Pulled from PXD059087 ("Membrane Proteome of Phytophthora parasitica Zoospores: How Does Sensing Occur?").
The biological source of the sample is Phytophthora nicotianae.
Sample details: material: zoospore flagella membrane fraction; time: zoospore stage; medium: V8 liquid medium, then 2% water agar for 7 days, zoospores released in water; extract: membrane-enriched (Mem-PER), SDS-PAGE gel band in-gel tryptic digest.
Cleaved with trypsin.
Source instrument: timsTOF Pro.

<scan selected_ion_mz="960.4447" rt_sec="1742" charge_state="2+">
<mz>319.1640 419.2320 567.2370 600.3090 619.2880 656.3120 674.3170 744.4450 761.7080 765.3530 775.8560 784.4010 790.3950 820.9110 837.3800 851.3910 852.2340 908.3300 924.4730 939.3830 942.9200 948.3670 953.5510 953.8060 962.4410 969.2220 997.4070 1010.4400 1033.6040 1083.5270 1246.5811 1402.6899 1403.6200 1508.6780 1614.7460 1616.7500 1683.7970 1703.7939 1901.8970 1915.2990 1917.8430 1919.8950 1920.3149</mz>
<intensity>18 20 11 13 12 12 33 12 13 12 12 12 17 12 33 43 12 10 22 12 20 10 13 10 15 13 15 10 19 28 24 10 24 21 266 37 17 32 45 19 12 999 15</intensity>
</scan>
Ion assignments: 319.1640 (y3) | 419.2320 (internal GYVV) | 656.3120 (b7-H2O) | 674.3170 (b7) | 837.3800 (b8) | 851.3910 (y16(2+)) | 997.4070 (b9) | 1083.5270 (y10) | 1246.5811 (y11) | 1402.6899 (y13) | 1403.6200 (b13) | 1614.7460 (y15) | 1683.7970 (y16-H2O) | 1919.8950 (parent)
Peptide matches:
- FASPDGVYC[+57.0215]SGYVVVN[+0.9840]GK (fairly confident, 85%)
Molecular formula: C86H126N20O28S | Precursor error: -1.2 ppm | Intensity explained: 76% | Order taken from the database: F1-A2, P4-D5, G6-V7, S10-V13, N16-K18